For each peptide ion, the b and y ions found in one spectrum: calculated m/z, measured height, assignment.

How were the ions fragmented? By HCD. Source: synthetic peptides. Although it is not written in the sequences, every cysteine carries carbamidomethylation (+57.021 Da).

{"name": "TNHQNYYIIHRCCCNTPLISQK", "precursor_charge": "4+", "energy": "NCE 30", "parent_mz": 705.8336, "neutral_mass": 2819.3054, "ions": [[147.113, 0.24, "y1"], [216.098, 0.20, "b2"], [275.171, 0.10, "y2"], [353.157, 0.13, "b3"], [362.203, 0.33, "y3"], [379.664, 0.09, "b6++"], [461.196, 0.07, "b7++"], [475.287, 0.16, "y4"], [480.909, 0.07, "b11+++"], [517.738, 0.11, "b8++"], [558.594, 0.07, "y13+++"], [588.372, 0.10, "y5"], [595.258, 0.15, "b5"], [596.289, 0.12, "y14+++"], [640.940, 0.14, "b14+++"], [678.954, 0.16, "b15+++"], [685.424, 1.00, "y6"], [688.338, 0.29, "y16+++"], [690.807, 0.07, "y11++"], [712.637, 0.31, "b16+++"], [758.322, 0.30, "b6"], [768.858, 0.18, "y12++"], [782.682, 0.13, "b18+++"], [786.472, 0.10, "y7"], [823.393, 0.13, "y19+++"], [837.387, 0.54, "y13++"], [869.079, 0.12, "y20+++"], [893.929, 0.62, "y14++"], [921.385, 0.46, "b7"], [950.471, 0.39, "y15++"], [1017.928, 0.06, "b15++"], [1032.003, 0.15, "y16++"], [1034.469, 0.18, "b8"], [1068.451, 0.08, "b16++"], [1147.553, 0.09, "b9"]]}

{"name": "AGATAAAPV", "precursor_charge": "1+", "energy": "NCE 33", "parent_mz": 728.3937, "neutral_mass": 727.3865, "ions": [[200.103, 0.14, "b3"], [215.139, 0.88, "y2"], [286.176, 0.21, "y3"], [301.151, 0.27, "b4"], [372.188, 0.55, "b5"], [443.225, 1.00, "b6"], [514.262, 0.34, "b7"]]}

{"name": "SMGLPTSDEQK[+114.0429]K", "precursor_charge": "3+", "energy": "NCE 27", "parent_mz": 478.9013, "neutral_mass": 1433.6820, "ions": [[147.113, 0.03, "y1"], [219.080, 0.11, "b2"], [276.101, 0.17, "b3"], [389.185, 0.04, "b4"], [389.251, 0.03, "y2"], [475.233, 0.02, "y7++"], [486.238, 0.02, "b5"], [517.309, 0.03, "y3"], [523.759, 1.00, "y8++"], [580.301, 0.04, "y9++"], [587.286, 0.01, "b6"], [608.812, 0.06, "y10++"], [646.352, 0.10, "y4"], [674.332, 0.01, "y11++"], [848.411, 0.20, "y6"], [949.458, 0.09, "y7"], [1046.511, 0.07, "y8"]]}

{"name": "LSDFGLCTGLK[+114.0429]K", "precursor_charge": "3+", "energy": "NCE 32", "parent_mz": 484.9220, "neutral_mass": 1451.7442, "ions": [[147.113, 0.16, "y1"], [201.123, 0.29, "b2"], [251.671, 0.04, "y3++"], [316.150, 0.18, "b3"], [330.706, 0.05, "y5++"], [389.251, 0.61, "y2"], [410.721, 0.19, "y6++"], [463.219, 0.03, "b4"], [467.263, 0.08, "y7++"], [495.774, 0.04, "y8++"], [502.335, 0.35, "y3"], [520.240, 0.51, "b5"], [559.356, 0.84, "y4"], [569.308, 0.10, "y9++"], [626.821, 0.02, "y10++"], [633.324, 0.14, "b6"], [660.404, 1.00, "y5"], [793.355, 0.02, "b7"], [820.435, 0.75, "y6"], [933.519, 0.16, "y7"], [951.424, 0.01, "b9"], [990.540, 0.33, "y8"], [1137.609, 0.03, "y9"]]}